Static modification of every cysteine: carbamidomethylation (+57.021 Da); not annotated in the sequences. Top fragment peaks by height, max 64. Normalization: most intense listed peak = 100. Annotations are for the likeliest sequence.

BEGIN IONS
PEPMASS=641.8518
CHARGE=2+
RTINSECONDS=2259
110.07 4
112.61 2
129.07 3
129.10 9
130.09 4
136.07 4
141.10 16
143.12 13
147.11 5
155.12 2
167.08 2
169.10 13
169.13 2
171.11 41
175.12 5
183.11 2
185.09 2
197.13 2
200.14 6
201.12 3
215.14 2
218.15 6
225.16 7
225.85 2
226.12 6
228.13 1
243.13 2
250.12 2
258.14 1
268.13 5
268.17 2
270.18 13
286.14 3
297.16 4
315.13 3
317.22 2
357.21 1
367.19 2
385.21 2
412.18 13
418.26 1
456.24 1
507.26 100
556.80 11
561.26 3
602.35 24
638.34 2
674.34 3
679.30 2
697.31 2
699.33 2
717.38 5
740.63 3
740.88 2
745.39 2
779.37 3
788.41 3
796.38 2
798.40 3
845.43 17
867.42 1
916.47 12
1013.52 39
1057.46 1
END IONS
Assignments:
129.07  internal-AG
129.10  y1-H2O
130.09  y1-NH3
141.10  internal-PA-CO
143.12  a2
147.11  y1
167.08  internal-PS-H2O
169.10  internal-PA
169.13  internal-VP-CO
171.11  b2
185.09  internal-PS
197.13  internal-VP
200.14  y2-H2O
201.12  y2-NH3
218.15  y2
226.12  internal-PAG
268.13  internal-PST-H2O
268.17  internal-AVP
270.18  b3
286.14  internal-PST
297.16  internal-PAGA
315.13  internal-AGAD
317.22  y3
385.21  internal-PSTV
412.18  internal-PAGAD
418.26  y4
456.24  internal-PSTVA
507.26  y11++
556.80  y12++
602.35  y6
717.38  y7
788.41  y8
845.43  y9
916.47  y10
1013.52  y11
Interpretation: VAVPAGADPSTVAK
Confidence in the match: confident, 99%
Also possible: -
Elemental formula: C56H95N15O19
Theoretical neutral mass: 1281.6929 Da
Mass error: -3.0 ppm
Intensity explained: 85%
Cleavages seen: 11 of 13
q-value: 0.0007
From protein: AT-rich interactive domain-containing protein 2 (ARID2, Q68CP9)
Order not fixed by the main ion series: V1-A2, P9-S10

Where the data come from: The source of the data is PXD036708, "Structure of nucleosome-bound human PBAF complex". In terms of species, the sample is from Homo sapiens. Experimental condition: strain: Expi293F; material: purified recombinant PBAF complex bound to acetylated nucleosome; treatment: DSS cross-linking with ADP-BeF3. The proteins underwent trypsin digestion. Instrument = Q Exactive; fragmentation = HCD.